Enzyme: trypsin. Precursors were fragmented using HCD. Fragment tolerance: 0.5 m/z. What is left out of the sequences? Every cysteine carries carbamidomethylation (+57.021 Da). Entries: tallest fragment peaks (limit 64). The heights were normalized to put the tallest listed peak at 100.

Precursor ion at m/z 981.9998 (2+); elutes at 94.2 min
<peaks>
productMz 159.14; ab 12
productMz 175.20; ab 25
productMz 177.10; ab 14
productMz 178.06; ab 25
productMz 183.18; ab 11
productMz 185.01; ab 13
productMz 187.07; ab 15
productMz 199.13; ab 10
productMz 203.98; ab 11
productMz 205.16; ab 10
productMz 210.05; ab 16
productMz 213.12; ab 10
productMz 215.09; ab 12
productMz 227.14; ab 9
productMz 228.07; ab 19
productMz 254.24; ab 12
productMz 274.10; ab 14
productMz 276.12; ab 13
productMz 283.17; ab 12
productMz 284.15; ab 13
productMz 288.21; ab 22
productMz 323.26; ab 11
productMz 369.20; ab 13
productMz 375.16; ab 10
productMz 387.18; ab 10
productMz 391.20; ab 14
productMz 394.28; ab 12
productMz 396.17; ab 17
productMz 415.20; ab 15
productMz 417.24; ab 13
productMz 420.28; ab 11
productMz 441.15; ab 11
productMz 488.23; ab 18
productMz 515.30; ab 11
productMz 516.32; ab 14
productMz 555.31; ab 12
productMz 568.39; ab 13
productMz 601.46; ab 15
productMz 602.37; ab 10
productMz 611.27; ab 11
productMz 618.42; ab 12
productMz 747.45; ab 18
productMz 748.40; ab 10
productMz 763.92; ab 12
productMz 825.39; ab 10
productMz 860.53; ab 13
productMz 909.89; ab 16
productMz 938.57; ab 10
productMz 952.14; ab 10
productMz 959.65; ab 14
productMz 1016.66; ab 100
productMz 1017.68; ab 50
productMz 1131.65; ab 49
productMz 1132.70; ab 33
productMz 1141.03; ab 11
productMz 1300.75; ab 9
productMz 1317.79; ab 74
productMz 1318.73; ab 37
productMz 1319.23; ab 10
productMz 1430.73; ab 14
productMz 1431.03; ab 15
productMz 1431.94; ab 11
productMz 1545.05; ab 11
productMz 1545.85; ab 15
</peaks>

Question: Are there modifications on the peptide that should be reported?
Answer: Nope.

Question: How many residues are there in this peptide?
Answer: Length: 17 residues.

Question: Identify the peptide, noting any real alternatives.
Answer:
1. LTGFNIWDGVLSNEEIR	firm, 99%

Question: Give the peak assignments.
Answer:
159.14,W immonium
175.20,y1
215.09,b2
254.24,b3-H2O
288.21,y2
417.24,y3
515.30,b5-H2O
516.32,b5-NH3
618.42,a6
747.45,y6
748.40,y6 iso1
860.53,y7
959.65,y8
1016.66,y9
1017.68,y9 iso1
1131.65,y10
1132.70,y10 iso1
1300.75,y11-NH3
1317.79,y11
1318.73,y11 iso1
1430.73,y12

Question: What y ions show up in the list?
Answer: y1, y2, y3, y6, y7, y8, y9, y10, y11 and y12.